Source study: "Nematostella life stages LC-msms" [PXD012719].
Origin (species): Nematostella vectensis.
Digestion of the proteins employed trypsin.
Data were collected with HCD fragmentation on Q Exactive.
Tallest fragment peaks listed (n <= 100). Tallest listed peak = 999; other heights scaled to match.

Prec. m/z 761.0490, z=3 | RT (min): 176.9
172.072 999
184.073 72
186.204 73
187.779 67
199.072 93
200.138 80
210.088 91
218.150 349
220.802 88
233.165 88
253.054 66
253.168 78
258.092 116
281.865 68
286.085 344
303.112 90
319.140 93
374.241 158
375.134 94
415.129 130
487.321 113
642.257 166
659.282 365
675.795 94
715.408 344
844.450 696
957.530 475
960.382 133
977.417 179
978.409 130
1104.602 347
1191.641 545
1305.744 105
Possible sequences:
1. (+43.01)-QMENIGNFLSFIENNLGVAK (leaning)
Assignments:
- b1, 172.072
- y8, 844.450
- y11, 1191.641
- y9, 957.530
- b5, 659.282
- y2, 218.150
- y10, 1104.602
- b2-NH3, 286.085
- y7, 715.408
- b8, 977.417
- b5-NH3, 642.257
- y4, 374.241
- b8-NH3, 960.382
- b3-NH3, 415.129
- y5, 487.321
- int MEN, 375.134
- int GNF, 319.140
- b2, 303.112
- y2-H2O, 200.138